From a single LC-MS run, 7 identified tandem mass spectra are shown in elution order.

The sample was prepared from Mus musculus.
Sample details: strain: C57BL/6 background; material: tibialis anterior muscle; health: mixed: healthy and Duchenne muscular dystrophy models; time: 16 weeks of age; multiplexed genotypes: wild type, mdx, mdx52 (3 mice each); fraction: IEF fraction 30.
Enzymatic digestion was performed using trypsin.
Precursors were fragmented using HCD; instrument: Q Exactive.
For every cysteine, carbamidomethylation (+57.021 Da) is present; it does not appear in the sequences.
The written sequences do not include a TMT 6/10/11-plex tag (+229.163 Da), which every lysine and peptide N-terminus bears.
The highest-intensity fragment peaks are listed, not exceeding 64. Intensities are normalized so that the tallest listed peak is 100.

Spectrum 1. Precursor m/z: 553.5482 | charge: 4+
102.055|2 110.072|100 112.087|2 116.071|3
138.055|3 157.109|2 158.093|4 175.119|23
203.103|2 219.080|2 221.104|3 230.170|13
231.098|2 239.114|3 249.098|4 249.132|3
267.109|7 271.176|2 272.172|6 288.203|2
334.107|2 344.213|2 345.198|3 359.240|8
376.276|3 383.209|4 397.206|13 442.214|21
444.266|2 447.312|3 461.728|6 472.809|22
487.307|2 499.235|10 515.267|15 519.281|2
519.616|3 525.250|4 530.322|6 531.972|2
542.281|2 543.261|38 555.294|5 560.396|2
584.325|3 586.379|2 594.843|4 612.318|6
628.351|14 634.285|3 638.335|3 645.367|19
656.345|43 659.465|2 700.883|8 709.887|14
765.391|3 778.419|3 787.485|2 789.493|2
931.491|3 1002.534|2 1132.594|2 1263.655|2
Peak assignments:
- 175.119: y1 +R
- 288.203: y2 +I
- 359.240: y3 +A
- 472.809: y6++ +VKE
- 530.322: y7++ +D
- 594.843: y8++ +E
- 645.367: y9++ +T
- 709.887: y10++ +E
- 778.419: y11++ +H
- 519.281: y11+++
- 345.198: b1 +D
- 442.214: b2 +D(-18.01)
- 543.261: b3 +T
- 656.345: b4 +L
- 397.206: b5++ +H
- 461.728: b6++ +E
- 634.285: b9++ +TED
- 157.109: y1-H2O
- 158.093: y1-NH3
- 271.176: y2-NH3
- 700.883: y10-H2O++
- 525.250: b3-H2O
- 638.335: b4-H2O
- 515.267: a3
- 628.351: a4
- 203.103: internal ET-CO
- 231.098: internal ET
- 239.114: internal HE-CO
- 249.098: internal HE-H2O
- 267.109: internal HE
- 487.307: internal KE
- 586.379: internal VKE
- 102.055: Imm-E
- 110.072: Imm-H
- 112.087: Imm-R-NH3
- 230.170: intact tag
- 519.616: y11+++ iso1
Sequence: DD(-18.01)TLHETEDVKEAIR - 85%; D(-18.01)DTLHETEDVKEAIR - 5%
Modified residues: dehydration on D2
Bond coverage: 12 of 14
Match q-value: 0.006
Protein match: Cytochrome b-c1 complex subunit 7 (Uqcrb, Q9D855)
Location: 35-49
Species: Mus musculus

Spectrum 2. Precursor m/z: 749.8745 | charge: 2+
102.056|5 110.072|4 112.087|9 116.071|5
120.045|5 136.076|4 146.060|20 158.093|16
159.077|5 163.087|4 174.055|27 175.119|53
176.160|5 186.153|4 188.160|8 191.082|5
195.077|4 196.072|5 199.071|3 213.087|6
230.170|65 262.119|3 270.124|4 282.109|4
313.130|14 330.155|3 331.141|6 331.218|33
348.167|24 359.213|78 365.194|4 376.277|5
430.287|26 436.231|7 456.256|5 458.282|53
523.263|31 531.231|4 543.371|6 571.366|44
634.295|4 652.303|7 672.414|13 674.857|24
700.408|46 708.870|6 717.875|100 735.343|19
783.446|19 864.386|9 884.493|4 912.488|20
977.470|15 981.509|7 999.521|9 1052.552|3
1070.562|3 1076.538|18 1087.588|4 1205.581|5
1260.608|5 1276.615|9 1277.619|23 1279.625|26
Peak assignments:
- 175.119: y1 +R
- 365.194: y2 +W(+3.99)
- 436.231: y3 +A
- 523.263: y4 +S
- 652.303: y5 +E
- 359.213: b1 +E
- 458.282: b2 +V
- 571.366: b3 +L
- 700.408: b4 +E
- 158.093: y1-NH3
- 348.167: y2-NH3
- 634.295: y5-H2O
- 735.343: y6-CH4SO
- 864.386: y7-CH4SO
- 977.470: y8-CH4SO
- 1076.538: y9-CH4SO
- 783.446: b5-CH4SO
- 912.488: b6-CH4SO
- 999.521: b7-CH4SO
- 1070.562: b8-CH4SO
- 331.218: a1
- 430.287: a2
- 543.371: a3
- 672.414: a4
- 717.875: p-CH4SO++
- 159.077: internal SA
- 262.119: internal AW(+3.99)
- 102.056: Imm-E
- 112.087: Imm-R-NH3
- 230.170: intact tag
Sequence: EVLEM(+15.99)ESAW(+3.99)R - 90%
Modified residues: oxidation on M5 and oxidation to kynurenine on W9
Bond coverage: 9 of 9
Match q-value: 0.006
Protein match: Plectin (Plec, Q9QXS1)
Location: 3819-3828
Species: Mus musculus

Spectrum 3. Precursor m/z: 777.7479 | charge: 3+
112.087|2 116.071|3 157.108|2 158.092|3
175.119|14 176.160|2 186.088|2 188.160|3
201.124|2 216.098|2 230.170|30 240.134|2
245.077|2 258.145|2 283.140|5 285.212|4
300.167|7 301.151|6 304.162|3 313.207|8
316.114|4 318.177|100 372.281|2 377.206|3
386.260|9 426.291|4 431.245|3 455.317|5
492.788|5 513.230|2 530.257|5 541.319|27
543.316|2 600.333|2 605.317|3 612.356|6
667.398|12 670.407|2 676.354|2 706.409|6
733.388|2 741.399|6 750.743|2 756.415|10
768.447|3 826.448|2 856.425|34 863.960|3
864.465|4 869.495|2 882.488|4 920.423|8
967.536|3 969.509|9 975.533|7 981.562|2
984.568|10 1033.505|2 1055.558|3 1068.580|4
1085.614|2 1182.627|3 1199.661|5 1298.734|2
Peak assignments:
- 175.119: y1 +R
- 318.177: y2 +E(+14.02)
- 530.257: y4 +PD
- 984.568: y6 +PK
- 492.788: y6++
- 1085.614: y7 +T
- 543.316: y7++
- 1199.661: y8 +N
- 600.333: y8++
- 1298.734: y9 +V
- 706.409: y10++ +I
- 863.960: y13++ +AED
- 377.206: b1 +M(+15.99)
- 605.317: b3 +LD
- 676.354: b4 +A
- 920.423: b6 +ED
- 1033.505: b7 +I
- 157.108: y1-H2O
- 158.092: y1-NH3
- 300.167: y2-H2O
- 301.151: y2-NH3
- 513.230: y4-NH3
- 967.536: y6-NH3
- 1068.580: y7-NH3
- 1182.627: y8-NH3
- 969.509: y15-NH3++
- 426.291: b2-CH4SO
- 541.319: b3-CH4SO
- 612.356: b4-CH4SO
- 741.399: b5-CH4SO
- 856.425: b6-CH4SO
- 756.415: p-CH4SO+++
- 216.098: internal NT
- 245.077: internal ED
- 316.114: internal DAE
- 455.317: internal PK
- 667.398: internal PKPD
- 670.407: internal NTPK
- 112.087: Imm-R-NH3
- 230.170: intact tag
- 864.465: y13++ iso1
Sequence: M(+15.99)LDAEDIVNTPKPDE(+14.02)R - 90%
Modified residues: oxidation on M1 and methylation on E15
Bond coverage: 11 of 15
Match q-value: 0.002
Protein match: Alpha-actinin-2 (Actn2, Q9JI91)
Location: 228-243
Species: Mus musculus

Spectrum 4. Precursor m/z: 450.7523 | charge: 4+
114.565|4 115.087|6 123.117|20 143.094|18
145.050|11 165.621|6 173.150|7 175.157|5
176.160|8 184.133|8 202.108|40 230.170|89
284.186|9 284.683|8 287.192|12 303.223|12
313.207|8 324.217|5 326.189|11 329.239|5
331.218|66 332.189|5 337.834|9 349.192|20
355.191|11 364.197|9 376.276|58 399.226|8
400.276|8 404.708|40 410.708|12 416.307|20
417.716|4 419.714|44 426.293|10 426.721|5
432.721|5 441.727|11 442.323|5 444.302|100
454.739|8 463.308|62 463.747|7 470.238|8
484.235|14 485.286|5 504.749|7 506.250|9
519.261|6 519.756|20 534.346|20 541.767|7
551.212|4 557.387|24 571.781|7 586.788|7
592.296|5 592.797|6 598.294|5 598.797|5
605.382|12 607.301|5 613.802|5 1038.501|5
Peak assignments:
- 376.276: y1 +K
- 463.308: y2 +S
- 534.346: y3 +A
- 605.382: y4 +A
- 586.788: y9++
- 331.218: b1 +T
- 444.302: b2 +L
- 557.387: b3 +L
- 470.238: y7-NH3++
- 426.293: b2-H2O
- 303.223: a1
- 416.307: a2
- 230.170: intact tag
Sequence: TLLASEEAIAASK with a calcium ion in place of two protons (+37.947 Da) (unlocalised) - 90%
Protein match: Myomesin-1 (Myom1, Q62234)
Location: 181-193
Species: Mus musculus

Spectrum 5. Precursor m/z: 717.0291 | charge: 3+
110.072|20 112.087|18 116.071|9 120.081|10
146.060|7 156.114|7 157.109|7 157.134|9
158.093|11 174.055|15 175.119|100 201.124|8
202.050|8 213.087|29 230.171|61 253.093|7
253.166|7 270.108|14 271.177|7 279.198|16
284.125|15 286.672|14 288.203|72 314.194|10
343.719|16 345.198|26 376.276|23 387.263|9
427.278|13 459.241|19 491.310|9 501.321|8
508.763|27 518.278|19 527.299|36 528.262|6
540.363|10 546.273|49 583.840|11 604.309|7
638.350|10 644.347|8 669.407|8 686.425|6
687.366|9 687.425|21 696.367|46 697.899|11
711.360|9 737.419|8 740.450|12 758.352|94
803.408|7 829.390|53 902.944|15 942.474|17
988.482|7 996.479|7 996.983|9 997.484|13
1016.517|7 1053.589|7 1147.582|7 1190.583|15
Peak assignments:
- 175.119: y1 +R
- 279.198: y4++ +LLR
- 686.425: y5 +E
- 343.719: y5++
- 604.309: y9++
- 696.367: y11++ +AL
- 902.944: y15++
- 345.198: b1 +D
- 459.241: b2 +N
- 546.273: b3 +S
- 758.352: b5 +PD
- 829.390: b6 +A
- 942.474: b7 +L
- 157.109: y1-H2O
- 158.093: y1-NH3
- 314.194: y2-NH3
- 427.278: y3-NH3
- 540.363: y4-NH3
- 669.407: y5-NH3
- 1016.517: y7-NH3
- 508.763: y7-NH3++
- 1190.583: y9-NH3
- 687.366: y11-H2O++
- 528.262: b3-H2O
- 518.278: a3
- 711.360: p-NH3+++
- 201.124: internal LS
- 213.087: internal PD
- 284.125: internal PDA
- 112.087: Imm-R-NH3
- 230.171: intact tag
Sequence: DNSPDALSSW(+31.99)EELLRR - 85%
Modified residues: dioxidation on W10
Bond coverage: 9 of 15
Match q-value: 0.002
Protein match: Pre-B-cell leukemia transcription factor-interacting protein 1 (Pbxip1, Q3TVI8)
Location: 561-576
Species: Mus musculus

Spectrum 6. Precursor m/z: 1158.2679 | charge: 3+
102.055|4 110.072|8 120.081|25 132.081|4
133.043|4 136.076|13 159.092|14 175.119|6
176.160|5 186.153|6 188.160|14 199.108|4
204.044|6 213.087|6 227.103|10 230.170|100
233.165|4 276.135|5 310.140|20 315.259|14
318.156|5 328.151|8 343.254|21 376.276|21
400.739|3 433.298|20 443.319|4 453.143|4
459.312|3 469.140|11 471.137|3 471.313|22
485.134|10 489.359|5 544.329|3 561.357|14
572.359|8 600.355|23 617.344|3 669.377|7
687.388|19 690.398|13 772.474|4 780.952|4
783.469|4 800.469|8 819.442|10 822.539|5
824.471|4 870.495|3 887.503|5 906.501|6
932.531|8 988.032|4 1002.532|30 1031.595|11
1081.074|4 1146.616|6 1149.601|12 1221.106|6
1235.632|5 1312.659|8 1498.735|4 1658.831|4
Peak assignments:
- 376.276: y1 +K
- 433.298: y2 +G
- 561.357: y3 +Q
- 690.398: y4 +E
- 819.442: y5 +E
- 932.531: y6 +I
- 1031.595: y7 +V
- 1146.616: y8 +D
- 780.952: y10++ +GK
- 824.471: y11++ +S
- 1235.632: y16++
- 343.254: b1 +L
- 471.313: b2 +Q
- 600.355: b3 +E
- 687.388: b4 +S
- 800.469: b5 +I
- 887.503: b6 +S
- 1002.532: b7 +D
- 1149.601: b8 +F
- 1312.659: b9 +Y
- 1498.735: b10 +W
- 1221.106: b16++
- 544.329: y3-NH3
- 669.377: b4-H2O
- 315.259: a1
- 443.319: a2
- 572.359: a3
- 772.474: a5
- 617.344: internal SGKD
- 102.055: Imm-E
- 120.081: Imm-F
- 136.076: Imm-Y
- 159.092: Imm-W
- 230.170: intact tag
Sequence: LQESISDFYWYYSGKDVIEEQGK via the M+1 peak - 99%
Modified residues: only the fixed ones
Bond coverage: 20 of 22
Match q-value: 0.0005
Protein match: Ryanodine receptor 1 (Ryr1, E9PZQ0)
Location: 3929-3951
Species: Mus musculus

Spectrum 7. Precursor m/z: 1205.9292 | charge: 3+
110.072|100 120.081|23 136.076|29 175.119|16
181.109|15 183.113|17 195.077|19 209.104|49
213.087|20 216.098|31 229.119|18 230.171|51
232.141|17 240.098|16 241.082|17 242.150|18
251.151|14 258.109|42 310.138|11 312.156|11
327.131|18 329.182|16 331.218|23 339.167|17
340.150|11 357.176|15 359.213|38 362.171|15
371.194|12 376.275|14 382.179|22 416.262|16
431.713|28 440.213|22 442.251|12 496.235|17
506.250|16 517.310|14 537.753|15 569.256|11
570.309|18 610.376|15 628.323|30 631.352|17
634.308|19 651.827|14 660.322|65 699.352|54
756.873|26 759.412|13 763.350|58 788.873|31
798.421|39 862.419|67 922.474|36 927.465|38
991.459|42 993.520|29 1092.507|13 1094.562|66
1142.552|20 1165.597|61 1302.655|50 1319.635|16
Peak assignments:
- 175.119: y1 +R
- 232.141: y2 +G
- 416.262: y4 +AL
- 517.310: y5 +T
- 631.352: y6 +N
- 759.412: y7 +Q
- 922.474: y8 +Y
- 993.520: y9 +A
- 1094.562: y10 +T
- 1165.597: y11 +A
- 1302.655: y12 +H
- 651.827: y12++
- 359.213: b1 +E
- 506.250: b2 +M(+15.99)
- 634.308: b3 +Q
- 763.350: b4 +E
- 862.419: b5 +V
- 991.459: b6 +E
- 1092.507: b7 +T
- 1319.635: b9 +NL
- 442.251: b2-CH4SO
- 570.309: b3-CH4SO
- 699.352: b4-CH4SO
- 798.421: b5-CH4SO
- 927.465: b6-CH4SO
- 1142.552: b8-CH4SO
- 331.218: a1
- 181.109: internal HA-CO
- 209.104: internal HA
- 216.098: internal TN
- 229.119: internal EV
- 240.098: internal QE-H2O
- 242.150: internal LQ
- 251.151: internal LH
- 258.109: internal QE
- 329.182: internal TNL
- 339.167: internal QEV-H2O
- 357.176: internal QEV
- 362.171: internal VFD
- 371.194: internal LQE
- 110.072: Imm-H
- 120.081: Imm-F
- 136.076: Imm-Y
- 230.171: intact tag
Sequence: EM(+15.99)QEVETNLQEVVFDYLHATAYQNTALGR via the M+1 peak - 99%
Modified residues: oxidation on M2
Bond coverage: 19 of 28
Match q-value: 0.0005
Protein match: Mitochondrial-processing peptidase subunit beta (Pmpcb, Q9CXT8)
Location: 181-209
Species: Mus musculus